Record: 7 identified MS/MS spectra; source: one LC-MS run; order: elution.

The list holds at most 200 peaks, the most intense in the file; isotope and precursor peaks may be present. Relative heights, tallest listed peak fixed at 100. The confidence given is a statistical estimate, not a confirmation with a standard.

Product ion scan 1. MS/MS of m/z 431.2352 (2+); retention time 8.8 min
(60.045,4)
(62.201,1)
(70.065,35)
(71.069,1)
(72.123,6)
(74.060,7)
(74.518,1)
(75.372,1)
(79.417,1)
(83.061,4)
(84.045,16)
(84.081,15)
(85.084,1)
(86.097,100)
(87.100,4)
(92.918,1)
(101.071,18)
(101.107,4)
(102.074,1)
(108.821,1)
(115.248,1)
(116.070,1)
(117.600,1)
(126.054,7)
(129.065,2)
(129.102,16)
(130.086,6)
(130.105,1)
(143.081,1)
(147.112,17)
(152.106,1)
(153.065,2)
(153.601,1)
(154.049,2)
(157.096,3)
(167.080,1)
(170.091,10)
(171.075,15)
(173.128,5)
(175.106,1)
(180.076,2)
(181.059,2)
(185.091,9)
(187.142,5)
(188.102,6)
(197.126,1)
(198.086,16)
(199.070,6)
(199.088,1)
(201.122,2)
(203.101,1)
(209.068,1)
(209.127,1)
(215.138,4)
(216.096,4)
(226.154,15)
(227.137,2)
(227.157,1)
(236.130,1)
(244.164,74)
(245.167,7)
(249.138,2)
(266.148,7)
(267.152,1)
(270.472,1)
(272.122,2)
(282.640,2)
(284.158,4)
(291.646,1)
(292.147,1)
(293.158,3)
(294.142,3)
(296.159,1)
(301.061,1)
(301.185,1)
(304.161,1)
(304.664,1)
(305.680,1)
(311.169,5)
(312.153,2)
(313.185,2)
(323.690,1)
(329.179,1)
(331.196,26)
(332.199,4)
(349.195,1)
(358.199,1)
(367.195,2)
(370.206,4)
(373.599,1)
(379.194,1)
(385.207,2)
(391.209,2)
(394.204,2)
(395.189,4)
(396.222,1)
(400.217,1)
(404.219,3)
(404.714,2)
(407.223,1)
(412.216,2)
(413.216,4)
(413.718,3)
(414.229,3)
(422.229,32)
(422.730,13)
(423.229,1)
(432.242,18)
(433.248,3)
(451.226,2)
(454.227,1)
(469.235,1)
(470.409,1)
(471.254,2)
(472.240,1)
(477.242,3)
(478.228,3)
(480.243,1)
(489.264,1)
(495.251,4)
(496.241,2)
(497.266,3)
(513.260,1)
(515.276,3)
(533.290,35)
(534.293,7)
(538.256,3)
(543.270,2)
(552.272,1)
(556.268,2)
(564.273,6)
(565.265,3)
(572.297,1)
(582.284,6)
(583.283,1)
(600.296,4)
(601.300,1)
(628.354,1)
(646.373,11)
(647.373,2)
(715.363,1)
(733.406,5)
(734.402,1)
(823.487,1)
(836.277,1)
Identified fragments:
  147.112 y1 +K
  244.164 y2 +P
  331.196 y3 +S
  533.290 y5 +TT
  646.373 y6 +L
  323.690 y6++
  733.406 y7 +S
  216.096 b2 +QS
  329.179 b3 +L
  715.363 b7
  129.102 y1-H2O
  130.086 y1-NH3
  226.154 y2-H2O
  227.137 y2-NH3
  313.185 y3-H2O
  414.229 y4-H2O
  515.276 y5-H2O
  358.199 y7-H2O++
  198.086 b2-H2O
  199.070 b2-NH3
  311.169 b3-H2O
  312.153 b3-NH3
  412.216 b4-H2O
  513.260 b5-H2O
  600.296 b6-H2O
  101.071 a1
  188.102 a2
  301.185 a3
  422.229 p-H2O++
  157.096 int SP-CO
  167.080 int SP-H2O
  173.128 int SL-CO
  175.106 int TT-CO
  185.091 int SP
  187.142 int LT-CO
  197.126 int LT-H2O
  201.122 int SL
  203.101 int TT
  215.138 int LT
  60.045 immonium S
  70.065 immonium P
  74.060 immonium T
  84.045 immonium Q-NH3
  84.081 immonium K-NH3
  86.097 immonium L/I
  101.107 immonium K
  71.069 immonium P 13C
  85.084 immonium K-NH3 13C
  87.100 immonium L/I 13C
  102.074 a1 13C
  130.105 y1-H2O 13C
  199.088 b2-H2O 13C
  227.157 y2-H2O 13C
  245.167 y2 13C
  332.199 y3 13C
  422.730 p-H2O++ 13C
  423.229 p-H2O++ 13C2
  534.293 y5 13C
  601.300 b6-H2O 13C
  647.373 y6 13C
Peptide matches: {"QSLTTSPK": "high, 99%"}

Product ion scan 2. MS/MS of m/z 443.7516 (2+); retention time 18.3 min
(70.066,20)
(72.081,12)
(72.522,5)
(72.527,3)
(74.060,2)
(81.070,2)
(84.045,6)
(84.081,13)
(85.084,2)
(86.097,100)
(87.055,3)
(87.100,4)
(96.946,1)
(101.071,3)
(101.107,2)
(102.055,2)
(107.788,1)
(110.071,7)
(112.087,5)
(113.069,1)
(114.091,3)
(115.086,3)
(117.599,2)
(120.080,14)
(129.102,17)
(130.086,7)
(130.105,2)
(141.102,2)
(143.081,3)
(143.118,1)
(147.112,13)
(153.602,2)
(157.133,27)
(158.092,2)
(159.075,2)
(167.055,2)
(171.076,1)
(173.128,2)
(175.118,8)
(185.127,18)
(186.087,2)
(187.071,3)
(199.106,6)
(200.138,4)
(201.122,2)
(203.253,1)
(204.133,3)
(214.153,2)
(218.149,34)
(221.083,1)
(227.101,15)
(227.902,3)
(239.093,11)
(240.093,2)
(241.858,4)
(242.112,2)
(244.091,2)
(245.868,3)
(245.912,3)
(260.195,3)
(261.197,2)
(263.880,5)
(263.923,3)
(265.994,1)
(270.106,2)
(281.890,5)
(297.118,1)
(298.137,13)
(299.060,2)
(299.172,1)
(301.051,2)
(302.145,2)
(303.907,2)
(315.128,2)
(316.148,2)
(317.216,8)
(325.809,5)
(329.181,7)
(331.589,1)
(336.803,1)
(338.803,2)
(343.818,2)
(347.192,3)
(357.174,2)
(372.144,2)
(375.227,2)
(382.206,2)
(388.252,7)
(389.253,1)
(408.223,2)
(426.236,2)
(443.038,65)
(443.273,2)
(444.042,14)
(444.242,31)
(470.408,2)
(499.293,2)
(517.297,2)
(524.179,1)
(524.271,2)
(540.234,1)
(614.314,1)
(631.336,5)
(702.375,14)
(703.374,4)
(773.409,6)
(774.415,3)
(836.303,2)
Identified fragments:
  147.112 y1 +K
  260.195 y2 +L
  317.216 y3 +G
  388.252 y4 +A
  517.297 y5 +E
  631.336 y6 +N
  702.375 y7 +A
  773.409 y8 +A
  185.127 b2 +LA
  129.102 y1-H2O
  130.086 y1-NH3
  614.314 y6-NH3
  157.133 a2
  297.118 int ANE-H2O
  315.128 int ANE
  84.045 immonium E-H2O
  84.081 immonium K-NH3
  86.097 immonium L/I
  87.055 immonium N
  101.107 immonium K
  102.055 immonium E
  85.084 immonium K-NH3 13C
  87.100 immonium L/I 13C
  130.105 y1-H2O 13C
  389.253 y4 13C
  703.374 y7 13C
  774.415 y8 13C
Peptide matches: {"LAANEAGLK": "high, 99%"}

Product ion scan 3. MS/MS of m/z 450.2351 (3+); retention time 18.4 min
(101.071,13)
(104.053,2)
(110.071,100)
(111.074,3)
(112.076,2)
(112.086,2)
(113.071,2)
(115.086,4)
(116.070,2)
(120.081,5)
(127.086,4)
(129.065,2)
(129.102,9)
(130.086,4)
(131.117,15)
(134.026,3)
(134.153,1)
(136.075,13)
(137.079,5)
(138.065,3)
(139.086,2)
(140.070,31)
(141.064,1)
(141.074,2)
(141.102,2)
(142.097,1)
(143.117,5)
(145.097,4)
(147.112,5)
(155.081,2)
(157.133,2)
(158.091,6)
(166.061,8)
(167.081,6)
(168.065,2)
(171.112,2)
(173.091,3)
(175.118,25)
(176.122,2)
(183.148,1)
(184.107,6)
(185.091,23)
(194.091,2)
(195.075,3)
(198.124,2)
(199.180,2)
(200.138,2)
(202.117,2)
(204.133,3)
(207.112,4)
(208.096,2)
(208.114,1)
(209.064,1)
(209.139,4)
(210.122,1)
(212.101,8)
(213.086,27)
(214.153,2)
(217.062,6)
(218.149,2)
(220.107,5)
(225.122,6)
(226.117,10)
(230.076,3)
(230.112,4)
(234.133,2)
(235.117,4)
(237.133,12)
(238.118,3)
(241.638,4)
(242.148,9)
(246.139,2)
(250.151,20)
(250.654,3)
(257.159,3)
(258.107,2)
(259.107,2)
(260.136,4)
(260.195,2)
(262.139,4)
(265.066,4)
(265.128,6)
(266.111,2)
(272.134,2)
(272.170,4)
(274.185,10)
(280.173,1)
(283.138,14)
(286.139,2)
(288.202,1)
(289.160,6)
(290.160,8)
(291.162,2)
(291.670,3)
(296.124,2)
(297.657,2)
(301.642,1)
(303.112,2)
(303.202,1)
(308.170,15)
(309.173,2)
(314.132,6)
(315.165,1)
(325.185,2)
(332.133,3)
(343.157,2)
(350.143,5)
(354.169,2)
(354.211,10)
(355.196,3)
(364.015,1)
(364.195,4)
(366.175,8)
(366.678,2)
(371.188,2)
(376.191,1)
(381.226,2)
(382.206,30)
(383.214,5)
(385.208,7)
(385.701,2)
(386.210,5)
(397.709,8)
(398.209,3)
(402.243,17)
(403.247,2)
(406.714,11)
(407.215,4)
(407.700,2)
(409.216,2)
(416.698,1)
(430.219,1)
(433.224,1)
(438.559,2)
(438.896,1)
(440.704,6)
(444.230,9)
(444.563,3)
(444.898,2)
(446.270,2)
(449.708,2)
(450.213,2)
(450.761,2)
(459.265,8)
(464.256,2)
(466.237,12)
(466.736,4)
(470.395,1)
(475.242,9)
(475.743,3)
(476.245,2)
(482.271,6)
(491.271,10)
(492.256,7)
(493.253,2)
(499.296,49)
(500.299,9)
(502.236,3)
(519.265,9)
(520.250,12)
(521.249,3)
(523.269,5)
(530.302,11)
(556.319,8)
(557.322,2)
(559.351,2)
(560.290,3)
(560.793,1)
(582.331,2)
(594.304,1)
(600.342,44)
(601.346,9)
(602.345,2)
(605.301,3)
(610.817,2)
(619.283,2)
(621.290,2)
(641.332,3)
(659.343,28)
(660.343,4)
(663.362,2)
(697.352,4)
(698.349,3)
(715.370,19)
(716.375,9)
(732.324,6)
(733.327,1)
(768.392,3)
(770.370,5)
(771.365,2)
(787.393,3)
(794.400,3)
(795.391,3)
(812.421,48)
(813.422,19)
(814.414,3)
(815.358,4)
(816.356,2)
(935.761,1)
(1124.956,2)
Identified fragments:
  175.118 y1 +R
  274.185 y2 +V
  402.243 y3 +Q
  499.296 y4 +P
  250.151 y4++
  600.342 y5 +T
  715.370 y6 +D
  812.421 y7 +P
  406.714 y7++
  475.242 y8++ +H
  560.290 y10++ +AV
  610.817 y11++ +T
  230.112 b2 +QT
  158.091 y1-NH3
  257.159 y2-NH3
  482.271 y4-NH3
  241.638 y4-NH3++
  582.331 y5-H2O
  291.670 y5-H2O++
  697.352 y6-H2O
  795.391 y7-NH3
  397.709 y7-H2O++
  466.237 y8-H2O++
  212.101 b2-H2O
  213.086 b2-NH3
  283.138 b3-H2O
  382.206 b4-H2O
  519.265 b5-H2O
  520.250 b5-NH3
  260.136 b5-H2O++
  732.324 b7-NH3
  366.175 b7-H2O++
  416.698 b8-H2O++
  101.071 a1
  202.117 a2
  444.230 p-H2O+++
  143.117 int AV-CO
  145.097 int TA-CO
  155.081 int TA-H2O
  171.112 int AV
  173.091 int TA
  198.124 int PQ-CO
  209.139 int VH-CO
  226.117 int PQ
  235.117 int HP
  237.133 int VH
  296.124 int PDT-H2O
  308.170 int AVH
  314.132 int PDT
  325.185 int PQV
  350.143 int HPD
  409.216 int TAVH
  110.071 immonium H
  112.086 immonium R-NH3
  111.074 immonium H 13C
  176.122 y1 13C
  250.654 y4++ 13C
  309.173 int AVH 13C
  366.678 b7-H2O++ 13C
  383.214 b4-H2O 13C
  398.209 y7-H2O++ 13C
  403.247 y3 13C
  407.215 y7++ 13C
  444.563 p-H2O+++ 13C
  444.898 p-H2O+++ 13C2
  466.736 y8-H2O++ 13C
  475.743 y8++ 13C
  476.245 y8++ 13C2
  500.299 y4 13C
  521.249 b5-NH3 13C
  560.793 y10++ 13C
  601.346 y5 13C
  602.345 y5 13C2
  698.349 y6-H2O 13C
  716.375 y6 13C
  733.327 b7-NH3 13C
  813.422 y7 13C
Peptide matches: {"QTAVHPDTPQVR": "high, 99%"}

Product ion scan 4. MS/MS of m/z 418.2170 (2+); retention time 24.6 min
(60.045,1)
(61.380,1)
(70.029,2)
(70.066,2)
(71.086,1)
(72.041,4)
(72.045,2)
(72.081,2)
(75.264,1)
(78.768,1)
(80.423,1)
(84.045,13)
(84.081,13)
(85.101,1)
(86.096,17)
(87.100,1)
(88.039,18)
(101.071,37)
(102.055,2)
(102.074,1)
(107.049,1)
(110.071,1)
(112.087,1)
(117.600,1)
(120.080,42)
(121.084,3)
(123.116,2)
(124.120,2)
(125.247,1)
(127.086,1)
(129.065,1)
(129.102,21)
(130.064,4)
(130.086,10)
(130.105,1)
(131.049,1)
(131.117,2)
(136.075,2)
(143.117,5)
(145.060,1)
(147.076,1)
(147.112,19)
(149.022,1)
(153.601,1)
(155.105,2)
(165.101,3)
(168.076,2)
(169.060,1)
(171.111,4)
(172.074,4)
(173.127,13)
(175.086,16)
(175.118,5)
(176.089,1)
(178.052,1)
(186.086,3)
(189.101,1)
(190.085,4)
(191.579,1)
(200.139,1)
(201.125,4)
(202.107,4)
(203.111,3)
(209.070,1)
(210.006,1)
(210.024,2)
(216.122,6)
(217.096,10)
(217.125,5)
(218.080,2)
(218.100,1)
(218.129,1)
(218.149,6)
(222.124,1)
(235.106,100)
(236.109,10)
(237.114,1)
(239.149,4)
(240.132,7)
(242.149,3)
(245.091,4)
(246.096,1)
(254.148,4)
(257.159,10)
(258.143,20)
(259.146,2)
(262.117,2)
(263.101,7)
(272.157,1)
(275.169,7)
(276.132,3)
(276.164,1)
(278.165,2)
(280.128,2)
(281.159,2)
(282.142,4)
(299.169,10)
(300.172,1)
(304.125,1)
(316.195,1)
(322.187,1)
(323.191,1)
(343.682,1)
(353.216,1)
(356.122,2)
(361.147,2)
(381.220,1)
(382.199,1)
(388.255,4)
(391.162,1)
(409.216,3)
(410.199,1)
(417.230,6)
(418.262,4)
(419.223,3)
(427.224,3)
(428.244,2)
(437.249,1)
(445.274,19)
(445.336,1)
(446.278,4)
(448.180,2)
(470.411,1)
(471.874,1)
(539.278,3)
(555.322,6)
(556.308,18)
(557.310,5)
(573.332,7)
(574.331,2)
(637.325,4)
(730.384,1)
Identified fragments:
  147.112 y1 +K
  275.169 y2 +Q
  388.255 y3 +L
  445.274 y4 +G
  573.332 y5 +Q
  263.101 b2 +DF
  391.162 b3 +Q
  448.180 b4 +G
  129.102 y1-H2O
  130.086 y1-NH3
  257.159 y2-H2O
  258.143 y2-NH3
  428.244 y4-NH3
  556.308 y5-NH3
  245.091 b2-H2O
  88.039 a1
  235.106 a2
  409.216 p-H2O++
  143.117 int GL-CO
  171.111 int GL
  186.086 int QG
  242.149 int LQ
  276.132 int FQ
  299.169 int QGL
  427.224 int QGLQ
  84.045 immonium Q-NH3
  84.081 immonium K-NH3
  86.096 immonium L/I
  101.071 immonium Q
  120.080 immonium F
  87.100 immonium L/I 13C
  102.074 immonium Q 13C
  121.084 immonium F 13C
  130.105 y1-H2O 13C
  236.109 a2 13C
  237.114 a2 13C2
  246.096 b2-H2O 13C
  259.146 y2-NH3 13C
  300.172 int QGL 13C
  446.278 y4 13C
  557.310 y5-NH3 13C
  574.331 y5 13C
Peptide matches: {"DFQGLQK": "high, 99%"}

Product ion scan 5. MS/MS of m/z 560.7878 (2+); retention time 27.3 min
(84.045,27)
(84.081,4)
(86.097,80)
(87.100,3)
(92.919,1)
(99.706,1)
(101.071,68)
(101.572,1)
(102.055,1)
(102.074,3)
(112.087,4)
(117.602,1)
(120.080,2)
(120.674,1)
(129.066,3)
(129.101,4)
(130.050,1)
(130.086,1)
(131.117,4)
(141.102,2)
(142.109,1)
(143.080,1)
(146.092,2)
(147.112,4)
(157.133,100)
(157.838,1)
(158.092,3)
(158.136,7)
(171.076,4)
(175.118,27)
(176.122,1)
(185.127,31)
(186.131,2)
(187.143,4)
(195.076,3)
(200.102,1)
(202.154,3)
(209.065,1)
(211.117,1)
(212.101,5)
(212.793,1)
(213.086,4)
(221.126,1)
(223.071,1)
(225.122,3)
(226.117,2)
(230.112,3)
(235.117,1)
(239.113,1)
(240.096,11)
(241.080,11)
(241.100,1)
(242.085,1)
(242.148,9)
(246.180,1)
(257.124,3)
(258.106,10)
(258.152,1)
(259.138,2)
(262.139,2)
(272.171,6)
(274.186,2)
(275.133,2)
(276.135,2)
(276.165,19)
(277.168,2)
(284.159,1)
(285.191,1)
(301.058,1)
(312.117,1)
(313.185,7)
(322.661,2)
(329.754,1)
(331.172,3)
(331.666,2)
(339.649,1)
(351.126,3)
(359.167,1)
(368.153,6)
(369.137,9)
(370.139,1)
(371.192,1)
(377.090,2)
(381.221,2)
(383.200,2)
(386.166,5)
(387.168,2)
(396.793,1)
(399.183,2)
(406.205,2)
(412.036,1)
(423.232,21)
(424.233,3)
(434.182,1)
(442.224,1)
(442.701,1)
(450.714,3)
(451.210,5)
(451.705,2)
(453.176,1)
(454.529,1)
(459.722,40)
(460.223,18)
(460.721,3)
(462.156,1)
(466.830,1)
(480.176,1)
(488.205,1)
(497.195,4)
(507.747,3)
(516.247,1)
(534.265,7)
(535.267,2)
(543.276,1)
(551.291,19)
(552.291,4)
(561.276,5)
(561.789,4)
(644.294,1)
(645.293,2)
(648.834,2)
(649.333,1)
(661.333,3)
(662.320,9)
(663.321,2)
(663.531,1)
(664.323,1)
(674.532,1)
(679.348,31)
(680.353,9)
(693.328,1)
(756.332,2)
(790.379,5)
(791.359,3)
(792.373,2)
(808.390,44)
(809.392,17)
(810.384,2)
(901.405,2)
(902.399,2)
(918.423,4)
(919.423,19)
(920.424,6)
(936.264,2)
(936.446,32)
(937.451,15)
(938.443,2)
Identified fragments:
  175.118 y1 +R
  276.165 y2 +T
  423.232 y3 +F
  551.291 y4 +Q
  679.348 y5 +Q
  808.390 y6 +E
  936.446 y7 +Q
  185.127 b2 +AL
  313.185 b3 +Q
  442.224 b4 +E
  158.092 y1-NH3
  258.152 y2-H2O
  259.138 y2-NH3
  406.205 y3-NH3
  534.265 y4-NH3
  661.333 y5-H2O
  662.320 y5-NH3
  331.172 y5-H2O++
  331.666 y5-NH3++
  790.379 y6-H2O
  791.359 y6-NH3
  919.423 y7-NH3
  459.722 y7-H2O++
  157.133 a2
  285.191 a3
  230.112 int QE-CO
  240.096 int QE-H2O
  242.148 int LQ
  257.124 int QQ
  258.106 int QE
  276.135 int QF
  368.153 int QEQ-H2O
  371.192 int LQE
  386.166 int QEQ
  84.045 immonium E-H2O
  86.097 immonium L/I
  101.071 immonium Q
  102.055 immonium E
  112.087 immonium R-NH3
  120.080 immonium F
  87.100 immonium L/I 13C
  102.074 immonium Q 13C
  158.136 a2 13C
  176.122 y1 13C
  186.131 b2 13C
  241.100 int QE-H2O 13C
  277.168 y2 13C
  387.168 int QEQ 13C
  424.233 y3 13C
  460.223 y7-H2O++ 13C
  460.721 y7-H2O++ 13C2
  535.267 y4-NH3 13C
  552.291 y4 13C
  663.321 y5-NH3 13C
  664.323 y5-NH3 13C2
  680.353 y5 13C
  809.392 y6 13C
  920.424 y7-NH3 13C
  937.451 y7 13C
Peptide matches: {"ALQEQQFTR": "high, 99%"}

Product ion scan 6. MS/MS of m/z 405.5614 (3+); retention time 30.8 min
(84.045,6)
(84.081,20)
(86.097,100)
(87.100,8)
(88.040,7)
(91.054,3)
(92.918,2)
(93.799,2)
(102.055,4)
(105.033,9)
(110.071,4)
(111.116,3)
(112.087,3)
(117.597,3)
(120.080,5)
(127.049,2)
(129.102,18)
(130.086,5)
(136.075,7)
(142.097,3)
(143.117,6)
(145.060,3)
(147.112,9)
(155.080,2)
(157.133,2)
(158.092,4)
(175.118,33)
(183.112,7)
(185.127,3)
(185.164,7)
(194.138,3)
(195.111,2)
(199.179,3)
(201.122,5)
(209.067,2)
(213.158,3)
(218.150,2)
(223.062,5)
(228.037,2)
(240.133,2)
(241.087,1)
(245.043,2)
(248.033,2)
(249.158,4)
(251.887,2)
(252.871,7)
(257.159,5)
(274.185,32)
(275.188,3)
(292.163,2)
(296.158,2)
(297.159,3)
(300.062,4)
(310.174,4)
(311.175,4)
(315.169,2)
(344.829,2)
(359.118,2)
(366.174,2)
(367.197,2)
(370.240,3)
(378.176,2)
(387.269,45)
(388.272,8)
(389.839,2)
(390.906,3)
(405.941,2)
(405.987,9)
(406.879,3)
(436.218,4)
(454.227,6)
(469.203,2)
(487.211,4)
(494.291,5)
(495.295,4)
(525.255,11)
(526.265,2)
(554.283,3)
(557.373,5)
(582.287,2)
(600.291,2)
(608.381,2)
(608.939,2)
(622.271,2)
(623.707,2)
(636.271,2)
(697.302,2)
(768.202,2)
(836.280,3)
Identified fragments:
  175.118 y1 +R
  274.185 y2 +V
  387.269 y3 +I
  194.138 y3++
  557.373 y5 +GL
  158.092 y1-NH3
  257.159 y2-NH3
  370.240 y3-NH3
  454.227 b4-H2O
  102.055 a1
  201.122 a2
  185.164 int IV-CO
  213.158 int IV
  359.118 int DADG
  84.045 immonium E-H2O
  84.081 immonium K-NH3
  86.097 immonium L/I
  88.040 immonium D
  112.087 immonium R-NH3
  87.100 immonium L/I 13C
  275.188 y2 13C
  388.272 y3 13C
Peptide matches: {"EVKDADGLIVR": "fairly high, 90%"}

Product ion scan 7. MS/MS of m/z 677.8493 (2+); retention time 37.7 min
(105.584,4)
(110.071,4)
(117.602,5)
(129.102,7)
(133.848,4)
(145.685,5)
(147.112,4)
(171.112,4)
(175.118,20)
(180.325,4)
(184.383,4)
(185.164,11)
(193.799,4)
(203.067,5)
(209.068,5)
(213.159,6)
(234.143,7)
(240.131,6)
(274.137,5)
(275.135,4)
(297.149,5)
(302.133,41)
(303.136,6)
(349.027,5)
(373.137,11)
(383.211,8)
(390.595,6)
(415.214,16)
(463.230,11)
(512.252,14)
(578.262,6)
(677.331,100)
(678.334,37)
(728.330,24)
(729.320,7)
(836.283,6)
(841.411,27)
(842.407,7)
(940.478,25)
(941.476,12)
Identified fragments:
  175.118 y1 +R
  383.211 y3 +AH
  512.252 y4 +E
  728.330 y6 +TD
  841.411 y7 +L
  940.478 y8 +V
  203.067 b2 +SD
  302.133 b3 +V
  415.214 b4 +I
  274.137 a3
  185.164 int VI-CO
  213.159 int VI
  110.071 immonium H
  303.136 b3 13C
  842.407 y7 13C
  941.476 y8 13C
Peptide matches: {"SDVIVLTDEAHR": "high, 99%"}

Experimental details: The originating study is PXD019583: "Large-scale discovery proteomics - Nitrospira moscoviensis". Organism(s): Nitrospira moscoviensis. The peptides come from proteins digested with trypsin. These spectra were measured on Q Exactive.